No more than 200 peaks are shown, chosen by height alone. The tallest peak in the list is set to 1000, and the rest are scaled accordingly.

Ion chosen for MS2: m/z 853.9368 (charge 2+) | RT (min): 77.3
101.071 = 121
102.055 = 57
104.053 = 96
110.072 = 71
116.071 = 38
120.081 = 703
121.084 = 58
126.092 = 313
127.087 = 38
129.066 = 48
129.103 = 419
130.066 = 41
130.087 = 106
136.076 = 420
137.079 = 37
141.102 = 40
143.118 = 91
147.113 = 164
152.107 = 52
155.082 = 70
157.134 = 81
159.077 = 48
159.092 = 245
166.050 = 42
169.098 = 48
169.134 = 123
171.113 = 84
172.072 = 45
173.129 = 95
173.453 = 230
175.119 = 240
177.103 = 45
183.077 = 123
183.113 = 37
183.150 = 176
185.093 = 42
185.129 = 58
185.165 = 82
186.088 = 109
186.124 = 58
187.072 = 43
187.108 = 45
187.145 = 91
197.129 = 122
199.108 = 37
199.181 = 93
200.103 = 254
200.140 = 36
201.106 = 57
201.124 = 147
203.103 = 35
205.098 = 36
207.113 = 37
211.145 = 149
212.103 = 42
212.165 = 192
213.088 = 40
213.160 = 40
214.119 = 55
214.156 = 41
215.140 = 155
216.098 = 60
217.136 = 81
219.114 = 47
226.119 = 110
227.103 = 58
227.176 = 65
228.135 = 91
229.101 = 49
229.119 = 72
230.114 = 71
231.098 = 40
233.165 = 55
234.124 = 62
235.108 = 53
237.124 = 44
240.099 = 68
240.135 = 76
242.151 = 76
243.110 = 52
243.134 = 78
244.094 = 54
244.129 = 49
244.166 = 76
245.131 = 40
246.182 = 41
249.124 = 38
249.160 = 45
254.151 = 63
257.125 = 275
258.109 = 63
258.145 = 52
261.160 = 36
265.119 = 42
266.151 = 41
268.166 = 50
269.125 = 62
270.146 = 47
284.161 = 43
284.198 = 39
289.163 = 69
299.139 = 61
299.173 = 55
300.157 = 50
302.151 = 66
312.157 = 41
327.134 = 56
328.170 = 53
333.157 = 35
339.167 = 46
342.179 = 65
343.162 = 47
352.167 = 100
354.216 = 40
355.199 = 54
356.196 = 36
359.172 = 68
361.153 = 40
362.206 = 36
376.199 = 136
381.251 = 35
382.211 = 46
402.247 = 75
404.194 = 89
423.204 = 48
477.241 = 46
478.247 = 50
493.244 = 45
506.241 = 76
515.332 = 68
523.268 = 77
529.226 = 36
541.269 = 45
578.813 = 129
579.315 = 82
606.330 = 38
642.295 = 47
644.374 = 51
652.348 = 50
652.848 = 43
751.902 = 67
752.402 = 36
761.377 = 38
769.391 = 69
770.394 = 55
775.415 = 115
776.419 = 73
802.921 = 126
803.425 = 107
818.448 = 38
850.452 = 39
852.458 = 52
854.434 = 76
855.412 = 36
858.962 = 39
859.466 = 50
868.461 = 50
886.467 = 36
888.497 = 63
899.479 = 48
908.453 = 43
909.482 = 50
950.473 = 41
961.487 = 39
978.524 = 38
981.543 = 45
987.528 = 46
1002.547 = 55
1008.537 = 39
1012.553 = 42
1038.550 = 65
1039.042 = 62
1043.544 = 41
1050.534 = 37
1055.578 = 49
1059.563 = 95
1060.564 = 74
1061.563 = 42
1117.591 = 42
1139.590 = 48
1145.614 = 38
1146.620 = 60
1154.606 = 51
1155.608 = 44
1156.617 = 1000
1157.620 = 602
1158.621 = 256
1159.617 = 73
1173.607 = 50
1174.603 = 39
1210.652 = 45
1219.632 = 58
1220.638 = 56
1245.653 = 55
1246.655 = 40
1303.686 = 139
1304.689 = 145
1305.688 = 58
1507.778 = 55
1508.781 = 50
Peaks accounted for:
y1	175.119
y2	289.163
y3	402.247
y4	515.332
y5	644.374
y6	775.415
y7	888.497
y8	1002.547
y9	1059.563
y10	1156.617
y10^2+	578.813
y11	1303.686
y11^2+	652.348
y13	1507.778
b2	200.103
b3	257.125
b4	404.194
y10-NH3	1139.590
b2-NH3	183.077
b3-NH3	240.099
a4	376.199
int PGN	269.125
int FPG	302.151
int QGF	333.157
int GFF	352.167
int PGNL	382.211
int PGNLME	642.295
Q immonium	101.071
E immonium	102.055
M immonium	104.053
F immonium	120.081
F immonium isotope	121.084
b2 isotope	201.106
y10^2+ isotope	579.315
y11^2+ isotope	652.848
y6 isotope	776.419
y9 isotope	1060.564
y9 2nd isotope	1061.563
y10 isotope	1157.620
y10 2nd isotope	1158.621
y10 3rd isotope	1159.617
y11 isotope	1304.689
y11 2nd isotope	1305.688
y13 isotope	1508.781
Proposed peptide: AQGFFPGNLMEIINR
Probability correct: 0.99
Monoisotopic mass: 1705.8610 Da; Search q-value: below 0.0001; Residues the ladder does not order: A1-Q2

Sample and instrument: Protease: trypsin. Instrument: Orbitrap Fusion Lumos, HCD.